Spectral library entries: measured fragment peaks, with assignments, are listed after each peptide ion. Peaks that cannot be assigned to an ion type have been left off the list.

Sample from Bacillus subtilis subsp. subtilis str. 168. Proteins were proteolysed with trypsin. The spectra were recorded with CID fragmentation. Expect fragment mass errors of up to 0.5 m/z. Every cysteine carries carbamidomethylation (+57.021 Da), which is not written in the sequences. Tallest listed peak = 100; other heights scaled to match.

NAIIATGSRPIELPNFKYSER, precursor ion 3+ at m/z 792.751
299.17|9% = b3;521.06|9% = y8++;554.34|3% = y4;577.52|15% = y9++;
731.44|20% = y19+++;747.17|5% = y12++;774.64|5% = b15++;897.27|23% = y15++;
925.64|4% = y7-H2O;947.79|29% = y16++;983.36|65% = y17++;1039.88|100% = y18++;
1096.41|17% = y19++;1223.85|7% = b12;1336.93|4% = b13
Posterior probability: 90%